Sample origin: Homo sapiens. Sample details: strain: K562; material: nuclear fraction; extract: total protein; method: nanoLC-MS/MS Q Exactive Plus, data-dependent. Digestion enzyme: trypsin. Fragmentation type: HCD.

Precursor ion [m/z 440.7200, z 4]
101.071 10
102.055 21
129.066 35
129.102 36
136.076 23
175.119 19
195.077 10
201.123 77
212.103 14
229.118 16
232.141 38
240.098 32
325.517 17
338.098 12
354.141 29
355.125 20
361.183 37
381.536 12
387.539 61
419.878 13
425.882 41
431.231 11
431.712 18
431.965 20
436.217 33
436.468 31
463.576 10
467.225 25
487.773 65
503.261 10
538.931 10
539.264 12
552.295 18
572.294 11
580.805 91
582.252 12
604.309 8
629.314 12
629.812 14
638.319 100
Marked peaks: a1 (101.071) | immonium E (102.055) | y1 (175.119) | int. DL-CO (201.123) | int. DL (229.118) | y2 (232.141) | b2-NH3 (240.098) | y8+++ (325.517) | b3-H2O (354.141) | b3-NH3 (355.125) | y3 (361.183) | y10+++ (387.539) | y11+++ (425.882) | y7++ (431.231) | parent-H2O++++ (436.217) | parent-NH3++++ (436.468) | y12+++ (463.576) | y8++ (487.773) | y9++ (552.295) | y10-NH3++ (572.294) | y10++ (580.805) | b5-H2O (582.252) | y11-H2O++ (629.314) | y11-H2O++ isotope (629.812) | y11++ (638.319)
Peptide: QQDLDGELRSEKEGR
Confidence in the match: very high, 99%
Lower-ranked matches: none
Mods: none
Chemical formula: C70H118N24O29
Calculated monoisotopic mass: 1758.8497 Da
Precursor mass error: +0.7 ppm
Explained intensity: 76%
Backbone bonds with an ion: 9 of 14
Protein: Cell division cycle 5-like protein (CDC5L, Q99459)
Observed mass: 1758.851 Da